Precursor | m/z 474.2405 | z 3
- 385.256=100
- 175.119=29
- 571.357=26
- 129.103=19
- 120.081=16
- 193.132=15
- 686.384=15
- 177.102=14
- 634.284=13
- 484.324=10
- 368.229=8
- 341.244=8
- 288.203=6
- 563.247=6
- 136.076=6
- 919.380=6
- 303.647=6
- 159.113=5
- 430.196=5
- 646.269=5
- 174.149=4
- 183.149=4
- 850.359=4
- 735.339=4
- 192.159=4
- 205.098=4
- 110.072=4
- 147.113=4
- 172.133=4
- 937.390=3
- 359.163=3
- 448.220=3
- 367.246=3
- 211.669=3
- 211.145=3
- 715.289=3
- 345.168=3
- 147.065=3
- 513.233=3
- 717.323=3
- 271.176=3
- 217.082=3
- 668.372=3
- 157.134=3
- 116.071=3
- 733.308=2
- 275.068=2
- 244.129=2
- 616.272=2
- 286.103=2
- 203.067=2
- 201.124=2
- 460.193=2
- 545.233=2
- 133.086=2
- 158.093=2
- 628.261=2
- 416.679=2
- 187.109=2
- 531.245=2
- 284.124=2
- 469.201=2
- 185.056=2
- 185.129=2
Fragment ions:
* 175.12 = y1
* 288.20 = y2
* 385.26 = y3
* 193.13 = y3(2+)
* 484.32 = y4
* 571.36 = y5
* 686.38 = y6
* 205.10 = b2
* 448.22 = b4
* 563.25 = b5
* 634.28 = b6
* 735.34 = b7
* 850.36 = b8
* 937.39 = b9
* 469.20 = b9(2+)
* 158.09 = y1-17
* 271.18 = y2-17
* 367.25 = y3-18
* 368.23 = y3-17
* 668.37 = y6-18
* 545.23 = b5-18
* 616.27 = b6-18
* 717.32 = b7-18
* 359.16 = b7-18(2+)
* 416.68 = b8-18(2+)
* 919.38 = b9-18
* 460.19 = b9-18(2+)
* 177.10 = a2
* 159.11 = internal-SV-28
* 183.15 = internal-PL-28
* 185.06 = internal-DS-18
* 187.11 = internal-SV
* 203.07 = internal-DS
* 211.15 = internal-PL
* 217.08 = internal-TD
* 244.13 = internal-KD
* 430.20 = internal-KDN(deam)A
* 120.08 = Imm-F
Proposed peptides:
#1 GFKDN(deam)ATDSVPLR: 99%
Modified residues: deamidation on N5

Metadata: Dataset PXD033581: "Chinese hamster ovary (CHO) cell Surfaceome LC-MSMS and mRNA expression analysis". Sample species: Cricetulus griseus. The sample: strain: CHO cells; material: cells; extract: cell surface capture N-glycopeptides (biotin hydrazide, streptavidin, PNGaseF release). Proteolysis was carried out with trypsin. The peptides were measured on Q Exactive HF-X.